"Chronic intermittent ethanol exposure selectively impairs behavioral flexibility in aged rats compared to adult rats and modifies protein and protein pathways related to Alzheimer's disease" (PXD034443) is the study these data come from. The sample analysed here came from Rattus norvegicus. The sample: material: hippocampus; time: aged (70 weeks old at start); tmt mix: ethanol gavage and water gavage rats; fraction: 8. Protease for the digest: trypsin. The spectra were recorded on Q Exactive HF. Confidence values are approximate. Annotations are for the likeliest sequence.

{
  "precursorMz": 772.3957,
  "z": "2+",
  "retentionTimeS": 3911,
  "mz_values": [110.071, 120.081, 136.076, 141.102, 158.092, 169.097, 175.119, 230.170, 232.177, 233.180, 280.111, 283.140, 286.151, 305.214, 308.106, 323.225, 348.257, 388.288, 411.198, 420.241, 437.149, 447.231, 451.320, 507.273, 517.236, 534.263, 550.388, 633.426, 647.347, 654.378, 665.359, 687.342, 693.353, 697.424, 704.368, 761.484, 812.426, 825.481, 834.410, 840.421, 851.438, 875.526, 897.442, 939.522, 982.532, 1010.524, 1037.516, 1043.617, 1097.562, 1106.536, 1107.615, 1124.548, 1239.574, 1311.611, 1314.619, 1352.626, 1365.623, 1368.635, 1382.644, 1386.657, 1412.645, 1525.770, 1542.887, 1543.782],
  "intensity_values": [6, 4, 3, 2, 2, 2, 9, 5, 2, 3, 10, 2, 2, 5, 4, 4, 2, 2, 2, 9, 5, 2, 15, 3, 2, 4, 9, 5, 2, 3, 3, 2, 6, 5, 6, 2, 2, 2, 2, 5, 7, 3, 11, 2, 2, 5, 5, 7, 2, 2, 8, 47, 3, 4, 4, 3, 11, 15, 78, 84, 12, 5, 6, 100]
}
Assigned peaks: 175.119: y1; 447.231: y4; 534.263: y5; 647.347: y6; 704.368: y7; 851.438: y8; 1037.516: y9; 1124.548: y10; 420.241: b1; 507.273: b2; 693.353: b3; 840.421: b4; 897.442: b5; 1010.524: b6; 1097.562: b7; 158.092: y1-NH3; 286.151: y2-NH3; 517.236: y5-NH3; 687.342: y7-NH3; 834.410: y8-NH3; 1106.536: y10-H2O; 665.359: a3; 812.426: a4; 982.532: a6; 1543.782: precursor; 120.081: F immonium; 305.214: intact tag
Putative peptide: [TMTpro]-N[Deamidated]SWFGISGSQR
ID confidence: very high
Mods: a TMTpro tag on the N-terminus and deamidation on N1
Formula: C62[13C]7H103N17[15N]2O21
Theoretical neutral mass: 1542.7751 Da
Precursor mass error: +1.1 ppm
Intensity explained: 43%